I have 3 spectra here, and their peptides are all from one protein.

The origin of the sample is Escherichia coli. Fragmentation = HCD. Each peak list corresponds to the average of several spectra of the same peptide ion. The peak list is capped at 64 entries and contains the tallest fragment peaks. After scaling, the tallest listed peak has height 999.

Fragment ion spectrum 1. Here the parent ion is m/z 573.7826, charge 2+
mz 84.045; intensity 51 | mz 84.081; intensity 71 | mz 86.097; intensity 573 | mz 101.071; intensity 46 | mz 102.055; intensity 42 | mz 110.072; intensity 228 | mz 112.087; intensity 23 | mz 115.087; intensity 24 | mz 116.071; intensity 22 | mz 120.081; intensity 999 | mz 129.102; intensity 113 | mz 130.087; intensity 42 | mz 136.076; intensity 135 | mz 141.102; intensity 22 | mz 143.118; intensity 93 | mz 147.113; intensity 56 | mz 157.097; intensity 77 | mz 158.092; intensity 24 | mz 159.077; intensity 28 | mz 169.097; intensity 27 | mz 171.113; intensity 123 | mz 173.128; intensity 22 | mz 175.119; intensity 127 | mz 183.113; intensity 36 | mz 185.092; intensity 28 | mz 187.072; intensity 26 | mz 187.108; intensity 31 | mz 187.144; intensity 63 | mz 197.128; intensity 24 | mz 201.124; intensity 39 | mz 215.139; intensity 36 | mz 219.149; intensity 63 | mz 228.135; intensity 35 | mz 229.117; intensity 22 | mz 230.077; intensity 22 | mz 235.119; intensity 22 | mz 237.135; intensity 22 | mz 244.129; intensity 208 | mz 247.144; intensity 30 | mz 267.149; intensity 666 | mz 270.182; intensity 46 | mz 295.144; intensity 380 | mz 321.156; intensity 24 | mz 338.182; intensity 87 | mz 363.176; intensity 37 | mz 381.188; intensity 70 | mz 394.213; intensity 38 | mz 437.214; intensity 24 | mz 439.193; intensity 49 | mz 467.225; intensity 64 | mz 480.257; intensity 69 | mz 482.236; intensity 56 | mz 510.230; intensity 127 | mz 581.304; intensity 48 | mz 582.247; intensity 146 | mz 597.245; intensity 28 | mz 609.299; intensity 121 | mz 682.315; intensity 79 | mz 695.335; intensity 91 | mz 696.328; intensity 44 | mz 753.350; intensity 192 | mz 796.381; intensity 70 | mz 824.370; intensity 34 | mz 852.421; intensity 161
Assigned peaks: 244.129 y2 | 381.188 y3 | 480.257 y4 | 682.315 y6 | 753.350 y7 | 852.421 y8 | 295.144 b2 | 394.213 b3 | 363.176 y3-H2O | 267.149 a2 | 143.118 int(VA-CO) | 159.077 int(AS) | 171.113 int(VA) | 219.149 int(FV-CO) | 235.119 int(HP) | 237.135 int(VH) | 247.144 int(FV) | 439.193 int(SDVH) | 84.045 imm Q-NH3 | 101.071 imm Q | 110.072 imm H | 120.081 imm F
Proposed sequence: FFVASDVHPQ, 99%

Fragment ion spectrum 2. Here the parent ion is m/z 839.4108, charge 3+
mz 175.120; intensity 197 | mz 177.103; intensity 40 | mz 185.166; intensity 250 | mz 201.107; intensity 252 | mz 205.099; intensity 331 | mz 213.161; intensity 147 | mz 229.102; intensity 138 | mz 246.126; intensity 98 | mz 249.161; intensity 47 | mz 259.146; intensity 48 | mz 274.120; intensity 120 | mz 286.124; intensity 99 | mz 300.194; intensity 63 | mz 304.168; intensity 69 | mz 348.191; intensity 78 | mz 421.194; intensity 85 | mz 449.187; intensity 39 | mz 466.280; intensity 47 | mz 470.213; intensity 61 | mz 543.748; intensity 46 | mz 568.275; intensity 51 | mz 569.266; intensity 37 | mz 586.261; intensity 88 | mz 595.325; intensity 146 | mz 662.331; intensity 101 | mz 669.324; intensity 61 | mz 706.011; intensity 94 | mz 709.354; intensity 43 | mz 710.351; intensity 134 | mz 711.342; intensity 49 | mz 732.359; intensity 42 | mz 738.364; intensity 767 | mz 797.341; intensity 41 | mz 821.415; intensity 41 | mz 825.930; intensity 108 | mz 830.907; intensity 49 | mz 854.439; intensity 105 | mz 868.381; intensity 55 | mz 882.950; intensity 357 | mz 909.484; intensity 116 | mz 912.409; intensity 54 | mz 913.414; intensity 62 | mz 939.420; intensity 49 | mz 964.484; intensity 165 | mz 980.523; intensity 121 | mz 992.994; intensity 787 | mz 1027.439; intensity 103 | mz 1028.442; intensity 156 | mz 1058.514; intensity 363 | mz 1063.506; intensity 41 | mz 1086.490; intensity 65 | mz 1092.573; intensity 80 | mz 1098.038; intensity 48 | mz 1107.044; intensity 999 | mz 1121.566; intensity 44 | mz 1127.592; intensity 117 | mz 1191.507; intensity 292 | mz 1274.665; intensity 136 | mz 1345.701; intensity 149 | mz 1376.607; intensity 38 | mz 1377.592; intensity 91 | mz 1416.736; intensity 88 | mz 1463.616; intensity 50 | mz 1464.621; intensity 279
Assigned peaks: 175.120 y1 | 466.280 y3 | 595.325 y4 | 710.351 y5 | 909.484 y7 | 980.523 y8 | 1127.592 y9 | 1274.665 y10 | 1345.701 y11 | 1416.736 y12 | 825.930 y14++ | 854.439 y15++ | 882.950 y16++ | 964.484 y17++ | 992.994 y18++ | 1058.514 y19++ | 1107.044 y20++ | 738.364 y20+++ | 205.099 b2 | 304.168 b3 | 821.415 y6-NH3 | 1098.038 y20-H2O++ | 177.103 a2 | 201.107 int(PM-CO) | 229.102 int(PM) | 286.124 int(PMG) | 449.187 int(PMGY)
Proposed sequence: FGVPMGYGGPHAAFFAAKDEYKR, 99%

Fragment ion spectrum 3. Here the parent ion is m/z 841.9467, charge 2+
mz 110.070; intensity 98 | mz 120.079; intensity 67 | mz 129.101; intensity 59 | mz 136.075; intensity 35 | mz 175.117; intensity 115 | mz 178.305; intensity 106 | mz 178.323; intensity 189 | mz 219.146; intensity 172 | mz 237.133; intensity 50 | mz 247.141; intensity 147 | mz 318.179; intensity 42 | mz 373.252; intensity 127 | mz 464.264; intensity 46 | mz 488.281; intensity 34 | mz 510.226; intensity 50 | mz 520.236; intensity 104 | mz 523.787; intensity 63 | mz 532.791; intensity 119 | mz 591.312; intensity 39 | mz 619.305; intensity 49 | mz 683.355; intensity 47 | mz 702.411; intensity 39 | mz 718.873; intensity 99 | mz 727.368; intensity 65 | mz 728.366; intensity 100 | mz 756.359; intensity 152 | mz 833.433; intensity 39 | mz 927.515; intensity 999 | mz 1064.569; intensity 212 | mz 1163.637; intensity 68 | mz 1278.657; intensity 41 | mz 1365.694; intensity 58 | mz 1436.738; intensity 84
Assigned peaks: 175.117 y1 | 373.252 y3 | 488.281 y4 | 702.411 y6 | 927.515 y8 | 464.264 y8++ | 1064.569 y9 | 532.791 y9++ | 1163.637 y10 | 1278.657 y11 | 1365.694 y12 | 683.355 y12++ | 1436.738 y13 | 718.873 y13++ | 247.141 b2 | 318.179 b3 | 520.236 b5 | 619.305 b6 | 756.359 b7 | 523.787 y9-H2O++ | 219.146 a2 | 591.312 a6 | 728.366 a7 | 833.433 parent-NH3++ | 237.133 int(VH) | 110.070 imm H | 120.079 imm F
Proposed sequence: FVASDVHPQTLDVVR, 99%

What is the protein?
Glycine dehydrogenase (decarboxylating) (gcvP, P33195).

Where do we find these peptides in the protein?
FFVASDVHPQ (173-182), FVASDVHPQTLDVVR (174-188), FGVPMGYGGPHAAFFAAKDEYKR (273-295).

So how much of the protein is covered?
Of the 957 residues in the protein, the peptides cover 39, or 4%.